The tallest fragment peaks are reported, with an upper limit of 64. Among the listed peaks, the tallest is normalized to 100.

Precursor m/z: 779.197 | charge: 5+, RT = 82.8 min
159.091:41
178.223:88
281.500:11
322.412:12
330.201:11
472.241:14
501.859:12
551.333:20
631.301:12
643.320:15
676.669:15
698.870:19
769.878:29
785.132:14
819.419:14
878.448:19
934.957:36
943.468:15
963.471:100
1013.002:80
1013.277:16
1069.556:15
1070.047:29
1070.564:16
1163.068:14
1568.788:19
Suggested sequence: LTEQPELANKVDMVWIVGGSSVYK(gg)EAMNHPGHLK (80%); alternatively LTEQPELANKVDMVWIVGGSSVYKEAMNHPGHLK(gg) (5%)
From protein: Dihydrofolate reductase (DHFR, P00374)
Protein's organism: Homo sapiens
Precursor neutral mass: 3890.949 Da
Peaks accounted for, assuming the first:
- y17++, 963.471
- y18++, 1013.002
- Imm-W, 159.091
- y16++, 934.957
- y12++, 769.878
- y5+, 551.333
- b14+, 1568.788
- y19++, 1069.556
- b4+, 472.241
- y13++, 819.419

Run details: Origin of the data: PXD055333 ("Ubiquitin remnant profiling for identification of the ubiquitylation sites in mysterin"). Organism(s): Homo sapiens. The sample: strain: HEK293T; material: cells; genotype: mysterin RZ finger mutant (H4509A) overexpression; extract: K-ε-GG ubiquitin remnant peptide enrichment. The sample was digested using trypsin. Fragmentation was carried out by HCD, with Orbitrap Fusion Lumos as the instrument.